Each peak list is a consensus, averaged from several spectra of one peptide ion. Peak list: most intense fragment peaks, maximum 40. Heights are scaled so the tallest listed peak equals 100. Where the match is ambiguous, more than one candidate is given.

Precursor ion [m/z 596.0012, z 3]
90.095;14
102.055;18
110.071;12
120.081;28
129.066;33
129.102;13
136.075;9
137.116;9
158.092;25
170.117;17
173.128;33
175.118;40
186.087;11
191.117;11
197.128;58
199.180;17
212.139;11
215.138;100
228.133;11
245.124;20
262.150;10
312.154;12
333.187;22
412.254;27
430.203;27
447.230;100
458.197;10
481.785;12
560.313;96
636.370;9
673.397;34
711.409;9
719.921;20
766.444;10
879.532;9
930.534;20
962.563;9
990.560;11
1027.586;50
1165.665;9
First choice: EISLM[+57.0215]KPGSLLINASR
Probability correct: 50%
Lower-ranked matches: EISLMK[+57.0215]PGSLLINASR, 45%
Protein: D-3-phosphoglycerate dehydrogenase (serA, P0A9T0) | Location: 225-240
Peak identities, taking the likeliest candidate:
  102.055 a1
  158.092 y1-NH3
  175.118 y1
  186.087 internal NA
  215.138 a2
  228.133 internal IN
  245.124 y2-NH3
  262.150 y2
  312.154 b3-H2O
  333.187 y3
  412.254 internal LINA
  430.203 y4-NH3
  447.230 y4
  560.313 y5
  673.397 y6
  930.534 y9
  1027.586 y10

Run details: The sample is from Escherichia coli. Spectra were acquired by HCD fragmentation.